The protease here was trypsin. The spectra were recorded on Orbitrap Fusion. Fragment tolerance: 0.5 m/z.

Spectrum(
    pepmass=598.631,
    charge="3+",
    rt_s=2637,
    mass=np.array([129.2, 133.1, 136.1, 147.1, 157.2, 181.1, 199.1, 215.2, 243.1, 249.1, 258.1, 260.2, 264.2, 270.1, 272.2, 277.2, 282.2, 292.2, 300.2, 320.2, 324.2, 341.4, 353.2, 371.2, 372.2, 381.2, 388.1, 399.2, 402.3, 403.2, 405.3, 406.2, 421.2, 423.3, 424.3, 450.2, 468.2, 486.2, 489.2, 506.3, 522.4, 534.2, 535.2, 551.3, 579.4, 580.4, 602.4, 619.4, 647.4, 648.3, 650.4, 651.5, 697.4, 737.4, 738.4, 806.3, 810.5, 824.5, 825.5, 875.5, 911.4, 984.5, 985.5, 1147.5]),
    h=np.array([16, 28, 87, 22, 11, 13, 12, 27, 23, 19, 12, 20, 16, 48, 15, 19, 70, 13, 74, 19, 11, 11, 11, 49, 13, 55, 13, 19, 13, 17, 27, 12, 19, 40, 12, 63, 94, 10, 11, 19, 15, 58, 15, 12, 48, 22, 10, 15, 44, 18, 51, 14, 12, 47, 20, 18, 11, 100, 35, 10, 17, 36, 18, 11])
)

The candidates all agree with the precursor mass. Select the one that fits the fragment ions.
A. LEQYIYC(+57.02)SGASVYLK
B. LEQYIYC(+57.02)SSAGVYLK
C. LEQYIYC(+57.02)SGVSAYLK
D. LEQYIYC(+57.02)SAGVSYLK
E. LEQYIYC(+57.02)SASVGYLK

Choice B, LEQYIYC(+57.02)SSAGVYLK. Matched b and y ions by option: 13 for A, 15 for B, 12 for C, 12 for D and 13 for E.

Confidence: confident
Explained peaks: 136.1 is imm(Y), 147.1 is y1, 215.2 is a2, 243.1 is b2, 260.2 is y2, 353.2 is b3-H2O, 371.2 is b3, 372.2 is b3 isotope, 405.3 is y3-H2O, 423.3 is y3, 424.3 is y3 isotope, 506.3 is a4, 522.4 is y4, 534.2 is b4, 535.2 is b4 isotope, 579.4 is y5, 580.4 is y5 isotope, 619.4 is a5, 647.4 is b5, 648.3 is b5 isotope, 650.4 is y6, 651.5 is y6 isotope, 737.4 is y7, 738.4 is y7 isotope, 810.5 is b6, 824.5 is y8 or b14 2+, 984.5 is y9, 985.5 is y9 isotope, 1147.5 is y10